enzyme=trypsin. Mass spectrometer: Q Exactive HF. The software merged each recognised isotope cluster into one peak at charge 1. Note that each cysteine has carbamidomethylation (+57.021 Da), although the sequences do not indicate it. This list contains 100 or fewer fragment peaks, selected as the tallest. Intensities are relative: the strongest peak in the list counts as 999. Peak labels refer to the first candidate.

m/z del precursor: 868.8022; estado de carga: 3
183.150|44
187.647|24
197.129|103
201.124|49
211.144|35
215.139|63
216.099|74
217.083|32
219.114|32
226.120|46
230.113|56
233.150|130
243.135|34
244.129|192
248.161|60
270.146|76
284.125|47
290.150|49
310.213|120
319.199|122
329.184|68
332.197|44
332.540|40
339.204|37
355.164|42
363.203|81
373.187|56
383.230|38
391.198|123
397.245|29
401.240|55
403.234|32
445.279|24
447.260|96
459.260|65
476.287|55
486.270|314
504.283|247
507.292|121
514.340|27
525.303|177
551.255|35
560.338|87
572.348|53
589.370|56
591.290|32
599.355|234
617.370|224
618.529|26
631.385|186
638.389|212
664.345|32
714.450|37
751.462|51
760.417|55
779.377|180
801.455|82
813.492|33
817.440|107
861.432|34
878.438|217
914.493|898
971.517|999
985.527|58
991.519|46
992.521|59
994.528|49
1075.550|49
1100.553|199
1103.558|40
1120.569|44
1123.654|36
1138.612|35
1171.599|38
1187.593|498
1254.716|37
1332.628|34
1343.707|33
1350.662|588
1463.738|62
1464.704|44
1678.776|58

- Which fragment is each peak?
  y2 at 248.161, y3 at 319.199, y4 at 447.260, y5 at 560.338, y6 at 631.385, y7 at 760.417, y8 at 817.440, y9 at 914.493, y10 at 971.517, y10++ at 486.270, y11 at 1100.553, y12 at 1187.593, y13 at 1350.662, y14 at 1463.738, y19++ at 994.528, b3 at 244.129, b4 at 391.198, b5 at 504.283, b6 at 617.370, b8 at 813.492, y13-H2O at 1332.628, y19-H2O++ at 985.527, b3-H2O at 226.120, b4-H2O at 373.187, b6-H2O at 599.355, b11-H2O at 1123.654, a4 at 363.203, a5 at 476.287, a6 at 589.370, int. LP-CO at 183.150, int. PV at 197.129, int. LS at 201.124, int. LP at 211.144, int. SQ at 216.099, int. SE at 217.083, int. AF at 219.114, int. EGP at 284.125, int. AAF at 290.150, int. LPV at 310.213, int. LSQ at 329.184, int. AFL at 332.197, int. PGEA at 355.164, int. PVLS at 397.245, int. AAFL at 403.234, int. AFLL at 445.279, int. PVLSQ at 525.303, int. PVLSQI at 638.389

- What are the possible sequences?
  #1 TAAFLLPVLSQIYSEGPGEALQATK (99%)

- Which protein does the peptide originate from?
  RNA helicase (ddx3xa, A0A8M9QFI7), residues 406 to 430.

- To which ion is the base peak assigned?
  That peak, m/z 971.517, is y10: the last 10 residues (GPGEALQATK), charge 1+.